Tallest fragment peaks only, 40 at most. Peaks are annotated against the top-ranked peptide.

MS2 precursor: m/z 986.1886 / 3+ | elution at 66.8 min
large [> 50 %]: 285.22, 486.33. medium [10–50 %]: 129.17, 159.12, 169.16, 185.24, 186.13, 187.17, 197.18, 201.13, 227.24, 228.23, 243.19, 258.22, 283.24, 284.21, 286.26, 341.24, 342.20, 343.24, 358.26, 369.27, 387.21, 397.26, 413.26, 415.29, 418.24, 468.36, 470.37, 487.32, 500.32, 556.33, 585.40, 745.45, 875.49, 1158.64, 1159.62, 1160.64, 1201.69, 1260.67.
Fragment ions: a2 or y1-H2O = 129.17, immonium W = 159.12, y2-H2O = 186.13, b3 = 285.22, y5-H2O or b5-NH3 = 468.36, y5 = 486.33, y5 13C = 487.32, y6 = 585.40, y7 = 745.45, y11 = 1159.62, y11 13C = 1160.64, y12 = 1260.67
Candidate peptides: {"VGQVTGLAWTEVGGDLLTIETAC[Carbamidomethyl]VPGKGK": "tentative, 60%", "other": "tentative, 40%"}

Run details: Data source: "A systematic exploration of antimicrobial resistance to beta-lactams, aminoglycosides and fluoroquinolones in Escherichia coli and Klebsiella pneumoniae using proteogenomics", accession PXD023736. Source organism: Escherichia coli. Recorded for this sample: material: cell pellet; medium: Mueller-Hinton II broth; time: overnight culture. Peptides were generated by digestion with trypsin. Instrument: Orbitrap Fusion Lumos; fragmentation: HCD. Fragment masses are of low resolution, good to about 0.5 m/z.